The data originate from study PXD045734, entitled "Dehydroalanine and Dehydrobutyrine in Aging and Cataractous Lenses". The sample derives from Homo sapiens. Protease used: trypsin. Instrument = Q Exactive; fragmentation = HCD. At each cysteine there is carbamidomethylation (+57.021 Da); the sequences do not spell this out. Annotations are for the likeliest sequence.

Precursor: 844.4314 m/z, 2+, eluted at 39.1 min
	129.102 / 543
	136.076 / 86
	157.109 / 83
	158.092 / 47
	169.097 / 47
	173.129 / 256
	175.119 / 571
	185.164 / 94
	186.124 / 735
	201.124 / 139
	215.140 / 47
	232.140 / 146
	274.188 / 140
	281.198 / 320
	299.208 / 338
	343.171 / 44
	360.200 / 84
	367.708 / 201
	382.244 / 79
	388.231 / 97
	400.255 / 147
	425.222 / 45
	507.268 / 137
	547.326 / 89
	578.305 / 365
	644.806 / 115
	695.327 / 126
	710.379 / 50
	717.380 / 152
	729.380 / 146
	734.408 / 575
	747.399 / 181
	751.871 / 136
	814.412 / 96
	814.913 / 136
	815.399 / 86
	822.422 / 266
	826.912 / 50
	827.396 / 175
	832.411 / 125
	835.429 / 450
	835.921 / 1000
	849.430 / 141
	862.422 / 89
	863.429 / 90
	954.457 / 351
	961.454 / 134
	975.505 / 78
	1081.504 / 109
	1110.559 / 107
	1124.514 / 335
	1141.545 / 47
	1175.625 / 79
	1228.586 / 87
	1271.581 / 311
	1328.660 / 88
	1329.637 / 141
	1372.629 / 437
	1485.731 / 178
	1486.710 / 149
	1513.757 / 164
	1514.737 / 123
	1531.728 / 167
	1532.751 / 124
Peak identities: 175.119 = y1 +R, 232.140 = y2 +G, 360.200 = y3 +Q, 507.268 = y4 +F, 578.305 = y5 +A, 734.408 = y6 +R, 849.430 = y7 +D, 425.222 = y7 2+, 1141.545 = y9 +YE, 644.806 = y10 2+ +F, 695.327 = y11 2+ +T, 751.871 = y12 2+ +I, 186.124 = b2 +GK, 299.208 = b3 +I, 400.255 = b4 +T, 547.326 = b5 +F, 710.379 = b6 +Y, 954.457 = b8 +ED, 1110.559 = b9 +R, 1328.660 = b11 +AF, 1513.757 = b13 +QG, 157.109 = y1-H2O, 158.092 = y1-NH3, 343.171 = y3-NH3, 717.380 = y6-NH3, 832.411 = y7-NH3, 961.454 = y8-NH3, 1124.514 = y9-NH3, 1271.581 = y10-NH3, 1372.629 = y11-NH3, 1485.731 = y12-NH3, 169.097 = b2-NH3, 281.198 = b3-H2O, 382.244 = b4-H2O, 835.429 = parent-H2O 2+, 835.921 = parent-NH3 2+, 215.140 = IT internal, 136.076 = imm. Y
Possible identities:
  GKITFYEDRAFQGR (99%)
Explained intensity: 69%
Bonds covered: 12 of 13
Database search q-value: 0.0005
Neutral mass: 1686.848 Da
Order not shown by the fragments: G1-K2